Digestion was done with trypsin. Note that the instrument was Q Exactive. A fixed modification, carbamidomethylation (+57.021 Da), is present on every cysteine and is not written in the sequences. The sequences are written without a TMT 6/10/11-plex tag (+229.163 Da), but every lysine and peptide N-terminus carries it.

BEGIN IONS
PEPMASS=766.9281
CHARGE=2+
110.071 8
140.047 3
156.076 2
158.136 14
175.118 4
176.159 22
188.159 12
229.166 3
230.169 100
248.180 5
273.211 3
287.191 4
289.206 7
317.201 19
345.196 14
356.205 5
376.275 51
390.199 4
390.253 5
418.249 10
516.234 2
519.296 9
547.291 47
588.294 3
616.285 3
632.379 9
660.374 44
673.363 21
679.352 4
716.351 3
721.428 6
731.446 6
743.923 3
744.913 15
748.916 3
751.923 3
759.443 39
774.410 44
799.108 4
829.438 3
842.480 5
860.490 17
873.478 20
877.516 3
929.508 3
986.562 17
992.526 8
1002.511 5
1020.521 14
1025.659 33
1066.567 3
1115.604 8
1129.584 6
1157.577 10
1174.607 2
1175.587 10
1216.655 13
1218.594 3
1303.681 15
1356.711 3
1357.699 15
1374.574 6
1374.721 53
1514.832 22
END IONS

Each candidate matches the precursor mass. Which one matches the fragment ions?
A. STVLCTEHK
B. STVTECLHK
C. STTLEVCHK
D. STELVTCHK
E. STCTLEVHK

Chosen: D (STELVTCHK). b and y ions matched in the spectrum: 7 for A, 7 for B, 11 for C, 15 for D and 7 for E.

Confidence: confident, 99%
Annotated peaks: immonium H (110.071), cleaved tag (230.169), a1 (289.206), b1 (317.201), y1 (376.275), a2 (390.253), b2 (418.249), a3 (519.296), b3 (547.291), a4 (632.379), b4 (660.374), y3 (673.363), a5 (731.446), b5 (759.443), y4 (774.410), b6-18 (842.480), b6 (860.490), y5 (873.478), y6 (986.562), a7 (992.526), b7-18 (1002.511), b7 (1020.521), y7 (1115.604), a8 (1129.584), b8 (1157.577), y8 (1216.655)